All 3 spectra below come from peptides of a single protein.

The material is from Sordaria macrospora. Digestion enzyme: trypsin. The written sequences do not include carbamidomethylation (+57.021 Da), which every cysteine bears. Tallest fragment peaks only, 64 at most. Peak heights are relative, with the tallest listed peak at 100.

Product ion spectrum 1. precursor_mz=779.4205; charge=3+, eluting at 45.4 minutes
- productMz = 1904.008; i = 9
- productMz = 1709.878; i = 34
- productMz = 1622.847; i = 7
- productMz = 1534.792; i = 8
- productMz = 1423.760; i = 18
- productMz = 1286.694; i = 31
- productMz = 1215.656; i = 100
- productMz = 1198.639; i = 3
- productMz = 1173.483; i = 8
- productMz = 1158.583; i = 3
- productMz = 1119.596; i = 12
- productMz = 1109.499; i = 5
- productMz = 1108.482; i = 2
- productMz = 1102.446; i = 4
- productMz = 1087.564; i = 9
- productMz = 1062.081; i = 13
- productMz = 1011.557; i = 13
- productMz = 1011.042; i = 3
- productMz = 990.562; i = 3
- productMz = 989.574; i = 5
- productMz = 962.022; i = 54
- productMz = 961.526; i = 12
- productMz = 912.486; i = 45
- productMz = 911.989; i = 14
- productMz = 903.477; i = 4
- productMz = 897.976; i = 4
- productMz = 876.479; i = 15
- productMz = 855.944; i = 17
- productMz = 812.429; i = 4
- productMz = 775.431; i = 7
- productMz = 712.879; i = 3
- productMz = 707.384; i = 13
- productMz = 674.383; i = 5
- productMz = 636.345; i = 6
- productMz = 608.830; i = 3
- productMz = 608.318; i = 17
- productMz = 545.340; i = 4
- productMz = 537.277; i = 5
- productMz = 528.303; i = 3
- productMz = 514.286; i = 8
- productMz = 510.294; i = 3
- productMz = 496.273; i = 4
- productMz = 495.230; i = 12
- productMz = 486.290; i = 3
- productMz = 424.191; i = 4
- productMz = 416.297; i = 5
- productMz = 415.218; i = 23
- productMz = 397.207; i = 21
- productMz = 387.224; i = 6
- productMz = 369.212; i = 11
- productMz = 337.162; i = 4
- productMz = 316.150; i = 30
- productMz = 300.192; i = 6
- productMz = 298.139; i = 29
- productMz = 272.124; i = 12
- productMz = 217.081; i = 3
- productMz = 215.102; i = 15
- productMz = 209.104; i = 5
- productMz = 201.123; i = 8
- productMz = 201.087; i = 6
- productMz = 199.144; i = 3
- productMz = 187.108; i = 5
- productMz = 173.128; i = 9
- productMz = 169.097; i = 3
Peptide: VDTVVISAQHAPEITTEELRK
Confidence: confident
What each peak is:
- productMz = 1904.008; i = 9; label = y17-H2O
- productMz = 1709.878; i = 34; label = y15
- productMz = 1622.847; i = 7; label = y14
- productMz = 1534.792; i = 8; label = y13-NH3
- productMz = 1423.760; i = 18; label = y12
- productMz = 1286.694; i = 31; label = y11
- productMz = 1215.656; i = 100; label = y10
- productMz = 1198.639; i = 3; label = y10-NH3
- productMz = 1173.483; i = 8; label = ?
- productMz = 1158.583; i = 3; label = ?
- productMz = 1119.596; i = 12; label = ?
- productMz = 1109.499; i = 5; label = ?
- productMz = 1108.482; i = 2; label = ?
- productMz = 1102.446; i = 4; label = ?
- productMz = 1087.564; i = 9; label = ?
- productMz = 1062.081; i = 13; label = ?
- productMz = 1011.557; i = 13; label = ?
- productMz = 1011.042; i = 3; label = ?
- productMz = 990.562; i = 3; label = ?
- productMz = 989.574; i = 5; label = ?
- productMz = 962.022; i = 54; label = ?
- productMz = 961.526; i = 12; label = y17²⁺
- productMz = 912.486; i = 45; label = ?
- productMz = 911.989; i = 14; label = y16²⁺
- productMz = 903.477; i = 4; label = y16-NH3²⁺
- productMz = 897.976; i = 4; label = ?
- productMz = 876.479; i = 15; label = y7
- productMz = 855.944; i = 17; label = ?
- productMz = 812.429; i = 4; label = ?
- productMz = 775.431; i = 7; label = y6
- productMz = 712.879; i = 3; label = ?
- productMz = 707.384; i = 13; label = ?
- productMz = 674.383; i = 5; label = y5
- productMz = 636.345; i = 6; label = ?
- productMz = 608.830; i = 3; label = ?
- productMz = 608.318; i = 17; label = ?
- productMz = 545.340; i = 4; label = y4
- productMz = 537.277; i = 5; label = ?
- productMz = 528.303; i = 3; label = ?
- productMz = 514.286; i = 8; label = b5
- productMz = 510.294; i = 3; label = ?
- productMz = 496.273; i = 4; label = b5-H2O
- productMz = 495.230; i = 12; label = ?
- productMz = 486.290; i = 3; label = a5
- productMz = 424.191; i = 4; label = internal-SAQH
- productMz = 416.297; i = 5; label = y3
- productMz = 415.218; i = 23; label = b4
- productMz = 397.207; i = 21; label = b4-H2O
- productMz = 387.224; i = 6; label = a4
- productMz = 369.212; i = 11; label = ?
- productMz = 337.162; i = 4; label = internal-AQH
- productMz = 316.150; i = 30; label = b3
- productMz = 300.192; i = 6; label = internal-TVV
- productMz = 298.139; i = 29; label = b3-H2O
- productMz = 272.124; i = 12; label = ?
- productMz = 217.081; i = 3; label = internal-DT
- productMz = 215.102; i = 15; label = b2
- productMz = 209.104; i = 5; label = internal-HA
- productMz = 201.123; i = 8; label = internal-TV
- productMz = 201.087; i = 6; label = ?
- productMz = 199.144; i = 3; label = internal-VV
- productMz = 187.108; i = 5; label = a2
- productMz = 173.128; i = 9; label = internal-TV-CO
- productMz = 169.097; i = 3; label = internal-AP

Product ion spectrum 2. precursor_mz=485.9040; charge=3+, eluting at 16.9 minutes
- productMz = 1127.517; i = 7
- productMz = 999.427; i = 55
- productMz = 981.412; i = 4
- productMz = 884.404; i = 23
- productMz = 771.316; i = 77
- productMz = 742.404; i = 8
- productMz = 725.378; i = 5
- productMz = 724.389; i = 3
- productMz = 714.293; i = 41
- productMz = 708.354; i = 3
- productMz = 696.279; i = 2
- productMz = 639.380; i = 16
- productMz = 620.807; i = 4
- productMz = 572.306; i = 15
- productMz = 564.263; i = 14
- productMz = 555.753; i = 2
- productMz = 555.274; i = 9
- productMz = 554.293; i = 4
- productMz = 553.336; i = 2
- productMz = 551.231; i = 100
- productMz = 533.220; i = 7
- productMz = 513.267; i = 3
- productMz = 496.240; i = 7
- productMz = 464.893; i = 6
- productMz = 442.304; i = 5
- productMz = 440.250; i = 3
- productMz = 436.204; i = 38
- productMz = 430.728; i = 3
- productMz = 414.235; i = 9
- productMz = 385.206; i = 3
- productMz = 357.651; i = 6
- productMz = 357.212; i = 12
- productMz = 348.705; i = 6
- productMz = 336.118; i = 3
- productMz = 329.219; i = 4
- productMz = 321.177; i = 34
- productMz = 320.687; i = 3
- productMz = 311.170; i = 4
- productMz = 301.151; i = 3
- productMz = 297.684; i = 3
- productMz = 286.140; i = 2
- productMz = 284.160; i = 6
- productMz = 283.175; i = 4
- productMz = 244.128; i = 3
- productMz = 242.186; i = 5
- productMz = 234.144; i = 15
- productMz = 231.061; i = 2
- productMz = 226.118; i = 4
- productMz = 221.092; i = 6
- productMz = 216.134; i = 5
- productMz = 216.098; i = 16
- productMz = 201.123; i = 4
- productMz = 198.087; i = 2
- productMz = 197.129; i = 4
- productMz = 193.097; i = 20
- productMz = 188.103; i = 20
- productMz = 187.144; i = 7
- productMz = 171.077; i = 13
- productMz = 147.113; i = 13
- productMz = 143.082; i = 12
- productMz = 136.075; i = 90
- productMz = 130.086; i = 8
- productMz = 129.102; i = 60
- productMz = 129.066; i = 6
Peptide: NTIKDIGYDDSSK
Confidence: confident
What each peak is:
- productMz = 1127.517; i = 7; label = y10
- productMz = 999.427; i = 55; label = y9
- productMz = 981.412; i = 4; label = y9-H2O
- productMz = 884.404; i = 23; label = y8
- productMz = 771.316; i = 77; label = y7
- productMz = 742.404; i = 8; label = b7
- productMz = 725.378; i = 5; label = b7-NH3
- productMz = 724.389; i = 3; label = ?
- productMz = 714.293; i = 41; label = y6
- productMz = 708.354; i = 3; label = ?
- productMz = 696.279; i = 2; label = y6-H2O
- productMz = 639.380; i = 16; label = ?
- productMz = 620.807; i = 4; label = y11²⁺
- productMz = 572.306; i = 15; label = b5
- productMz = 564.263; i = 14; label = y10²⁺
- productMz = 555.753; i = 2; label = y10-NH3²⁺
- productMz = 555.274; i = 9; label = b5-NH3
- productMz = 554.293; i = 4; label = b5-H2O
- productMz = 553.336; i = 2; label = ?
- productMz = 551.231; i = 100; label = y5
- productMz = 533.220; i = 7; label = y5-H2O
- productMz = 513.267; i = 3; label = ?
- productMz = 496.240; i = 7; label = ?
- productMz = 464.893; i = 6; label = ?
- productMz = 442.304; i = 5; label = ?
- productMz = 440.250; i = 3; label = b4-NH3
- productMz = 436.204; i = 38; label = y4
- productMz = 430.728; i = 3; label = ?
- productMz = 414.235; i = 9; label = internal-KDIG
- productMz = 385.206; i = 3; label = ?
- productMz = 357.651; i = 6; label = y6²⁺
- productMz = 357.212; i = 12; label = internal-IKD
- productMz = 348.705; i = 6; label = ?
- productMz = 336.118; i = 3; label = internal-GYD
- productMz = 329.219; i = 4; label = ?
- productMz = 321.177; i = 34; label = y3
- productMz = 320.687; i = 3; label = ?
- productMz = 311.170; i = 4; label = b3-H2O
- productMz = 301.151; i = 3; label = ?
- productMz = 297.684; i = 3; label = ?
- productMz = 286.140; i = 2; label = internal-DIG
- productMz = 284.160; i = 6; label = ?
- productMz = 283.175; i = 4; label = ?
- productMz = 244.128; i = 3; label = internal-KD
- productMz = 242.186; i = 5; label = internal-IK
- productMz = 234.144; i = 15; label = y2
- productMz = 231.061; i = 2; label = internal-DD
- productMz = 226.118; i = 4; label = ?
- productMz = 221.092; i = 6; label = internal-GY
- productMz = 216.134; i = 5; label = y2-H2O
- productMz = 216.098; i = 16; label = b2
- productMz = 201.123; i = 4; label = ?
- productMz = 198.087; i = 2; label = b2-H2O
- productMz = 197.129; i = 4; label = ?
- productMz = 193.097; i = 20; label = internal-GY-CO
- productMz = 188.103; i = 20; label = a2
- productMz = 187.144; i = 7; label = ?
- productMz = 171.077; i = 13; label = ?
- productMz = 147.113; i = 13; label = y1
- productMz = 143.082; i = 12; label = ?
- productMz = 136.075; i = 90; label = imm Y
- productMz = 130.086; i = 8; label = y1-NH3
- productMz = 129.102; i = 60; label = y1-H2O
- productMz = 129.066; i = 6; label = ?

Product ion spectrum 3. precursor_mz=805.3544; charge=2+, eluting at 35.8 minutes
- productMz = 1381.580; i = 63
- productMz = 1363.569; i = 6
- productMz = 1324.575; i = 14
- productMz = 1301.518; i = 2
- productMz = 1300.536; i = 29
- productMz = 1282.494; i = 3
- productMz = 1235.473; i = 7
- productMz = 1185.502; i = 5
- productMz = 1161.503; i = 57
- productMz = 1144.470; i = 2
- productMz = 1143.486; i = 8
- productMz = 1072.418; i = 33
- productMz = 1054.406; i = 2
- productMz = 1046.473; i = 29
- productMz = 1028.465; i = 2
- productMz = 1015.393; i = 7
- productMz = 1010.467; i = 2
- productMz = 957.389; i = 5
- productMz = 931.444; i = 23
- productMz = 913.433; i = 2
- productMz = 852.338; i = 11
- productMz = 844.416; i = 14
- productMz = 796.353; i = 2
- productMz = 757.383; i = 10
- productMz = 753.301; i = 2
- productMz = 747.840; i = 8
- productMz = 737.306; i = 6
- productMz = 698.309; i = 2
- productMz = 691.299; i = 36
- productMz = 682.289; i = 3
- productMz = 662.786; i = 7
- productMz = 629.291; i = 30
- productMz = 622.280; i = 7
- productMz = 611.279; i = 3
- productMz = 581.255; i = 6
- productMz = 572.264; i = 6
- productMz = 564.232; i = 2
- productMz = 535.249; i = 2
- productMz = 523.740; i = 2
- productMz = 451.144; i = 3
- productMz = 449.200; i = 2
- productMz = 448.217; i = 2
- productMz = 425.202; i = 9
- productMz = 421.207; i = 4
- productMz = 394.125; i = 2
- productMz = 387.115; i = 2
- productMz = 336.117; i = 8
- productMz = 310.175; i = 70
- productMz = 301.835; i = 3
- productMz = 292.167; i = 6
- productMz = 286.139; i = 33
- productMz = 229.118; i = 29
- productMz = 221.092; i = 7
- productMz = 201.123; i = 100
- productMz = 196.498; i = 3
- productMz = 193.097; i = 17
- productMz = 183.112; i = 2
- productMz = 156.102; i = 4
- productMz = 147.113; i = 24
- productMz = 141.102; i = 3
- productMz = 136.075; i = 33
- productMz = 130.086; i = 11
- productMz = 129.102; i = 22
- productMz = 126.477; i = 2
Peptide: DIGYDDSSKGFDYK
Confidence: confident
What each peak is:
- productMz = 1381.580; i = 63; label = y12
- productMz = 1363.569; i = 6; label = y12-H2O
- productMz = 1324.575; i = 14; label = y11
- productMz = 1301.518; i = 2; label = ?
- productMz = 1300.536; i = 29; label = b12
- productMz = 1282.494; i = 3; label = ?
- productMz = 1235.473; i = 7; label = ?
- productMz = 1185.502; i = 5; label = b11
- productMz = 1161.503; i = 57; label = y10
- productMz = 1144.470; i = 2; label = y10-NH3
- productMz = 1143.486; i = 8; label = y10-H2O
- productMz = 1072.418; i = 33; label = ?
- productMz = 1054.406; i = 2; label = ?
- productMz = 1046.473; i = 29; label = y9
- productMz = 1028.465; i = 2; label = y9-H2O
- productMz = 1015.393; i = 7; label = ?
- productMz = 1010.467; i = 2; label = ?
- productMz = 957.389; i = 5; label = ?
- productMz = 931.444; i = 23; label = y8
- productMz = 913.433; i = 2; label = y8-H2O
- productMz = 852.338; i = 11; label = ?
- productMz = 844.416; i = 14; label = y7
- productMz = 796.353; i = 2; label = precursor-H2O²⁺
- productMz = 757.383; i = 10; label = y6
- productMz = 753.301; i = 2; label = ?
- productMz = 747.840; i = 8; label = y13²⁺
- productMz = 737.306; i = 6; label = ?
- productMz = 698.309; i = 2; label = ?
- productMz = 691.299; i = 36; label = y12²⁺
- productMz = 682.289; i = 3; label = y12-H2O²⁺
- productMz = 662.786; i = 7; label = y11²⁺
- productMz = 629.291; i = 30; label = y5
- productMz = 622.280; i = 7; label = ?
- productMz = 611.279; i = 3; label = y5-H2O
- productMz = 581.255; i = 6; label = y10²⁺
- productMz = 572.264; i = 6; label = y4
- productMz = 564.232; i = 2; label = b5
- productMz = 535.249; i = 2; label = ?
- productMz = 523.740; i = 2; label = y9²⁺
- productMz = 451.144; i = 3; label = internal-GYDD
- productMz = 449.200; i = 2; label = b4
- productMz = 448.217; i = 2; label = internal-KGFD
- productMz = 425.202; i = 9; label = y3
- productMz = 421.207; i = 4; label = a4
- productMz = 394.125; i = 2; label = internal-YDD
- productMz = 387.115; i = 2; label = ?
- productMz = 336.117; i = 8; label = internal-GYD
- productMz = 310.175; i = 70; label = y2
- productMz = 301.835; i = 3; label = ?
- productMz = 292.167; i = 6; label = y2-H2O
- productMz = 286.139; i = 33; label = b3
- productMz = 229.118; i = 29; label = b2
- productMz = 221.092; i = 7; label = internal-GY
- productMz = 201.123; i = 100; label = a2
- productMz = 196.498; i = 3; label = ?
- productMz = 193.097; i = 17; label = internal-GY-CO
- productMz = 183.112; i = 2; label = ?
- productMz = 156.102; i = 4; label = ?
- productMz = 147.113; i = 24; label = y1
- productMz = 141.102; i = 3; label = ?
- productMz = 136.075; i = 33; label = imm Y
- productMz = 130.086; i = 11; label = y1-NH3
- productMz = 129.102; i = 22; label = y1-H2O
- productMz = 126.477; i = 2; label = ?

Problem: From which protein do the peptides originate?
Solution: S-adenosylmethionine synthase (SMACR_04316, A0A8S8ZY57).

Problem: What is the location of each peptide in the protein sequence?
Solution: NTIKDIGYDDSSK (84-96), DIGYDDSSKGFDYK (88-101), VDTVVISAQHAPEITTEELRK (199-219).

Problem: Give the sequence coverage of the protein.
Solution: The protein has 395 residues and they cover 39 of them (10%).